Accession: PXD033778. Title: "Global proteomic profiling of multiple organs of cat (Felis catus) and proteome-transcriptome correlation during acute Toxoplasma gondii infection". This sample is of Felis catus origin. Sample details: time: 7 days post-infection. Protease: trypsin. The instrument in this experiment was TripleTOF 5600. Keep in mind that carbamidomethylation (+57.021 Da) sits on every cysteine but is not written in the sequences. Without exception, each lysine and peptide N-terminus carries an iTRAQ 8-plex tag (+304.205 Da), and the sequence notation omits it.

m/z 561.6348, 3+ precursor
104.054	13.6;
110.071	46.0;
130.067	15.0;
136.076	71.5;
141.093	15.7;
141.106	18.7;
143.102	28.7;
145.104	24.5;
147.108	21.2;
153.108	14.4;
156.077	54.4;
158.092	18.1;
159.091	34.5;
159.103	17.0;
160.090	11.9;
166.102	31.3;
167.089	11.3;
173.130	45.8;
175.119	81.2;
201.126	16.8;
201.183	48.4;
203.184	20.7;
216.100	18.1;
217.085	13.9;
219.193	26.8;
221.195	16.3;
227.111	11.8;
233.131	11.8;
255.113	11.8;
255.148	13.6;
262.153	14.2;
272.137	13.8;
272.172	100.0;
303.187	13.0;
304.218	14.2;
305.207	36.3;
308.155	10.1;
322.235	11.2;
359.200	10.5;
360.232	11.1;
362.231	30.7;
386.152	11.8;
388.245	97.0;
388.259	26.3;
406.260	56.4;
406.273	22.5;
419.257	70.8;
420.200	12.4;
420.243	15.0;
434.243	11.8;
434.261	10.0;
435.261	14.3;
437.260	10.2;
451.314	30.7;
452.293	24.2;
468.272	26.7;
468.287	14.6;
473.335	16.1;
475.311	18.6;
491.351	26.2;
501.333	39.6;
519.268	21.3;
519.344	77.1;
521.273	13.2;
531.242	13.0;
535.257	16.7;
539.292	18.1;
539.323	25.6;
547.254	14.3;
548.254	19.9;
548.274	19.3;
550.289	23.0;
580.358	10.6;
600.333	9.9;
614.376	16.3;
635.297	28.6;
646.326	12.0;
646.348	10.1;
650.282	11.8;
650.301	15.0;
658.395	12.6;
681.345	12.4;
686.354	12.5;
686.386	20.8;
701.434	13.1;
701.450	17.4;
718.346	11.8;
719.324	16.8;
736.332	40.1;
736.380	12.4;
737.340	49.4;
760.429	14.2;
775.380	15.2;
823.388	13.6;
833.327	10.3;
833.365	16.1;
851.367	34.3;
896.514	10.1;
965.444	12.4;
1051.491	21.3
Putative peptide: TIISLDTSQMNR
Match confidence: 0.90
Molecular formula: C63[13C]7H123N20[15N]O24S
Theoretical neutral mass: 1681.8976 Da
Bond coverage: 9 of 11
From protein: Alkylglycerone-phosphate synthase (AGPS, A0ABI7ZJ06)
Location: 311-322
Protein's organism: Felis catus
Measured neutral mass: 1681.883 Da
Order not fixed by the main ion series: S4-L5, M10-N11
Fragment annotation: Imm-M 104.054; y1-NH3 158.092; y1 175.119; y2-NH3 272.137; b1 406.260; y3 420.200; a2 491.351; b2-H2O 501.333; b2 519.344; y4-NH3 531.242; y4 548.254; y5 635.297; b4-H2O 701.450; y6-NH3 719.324; y6 736.332; y7-H2O 833.365; y7 851.367; y9 1051.491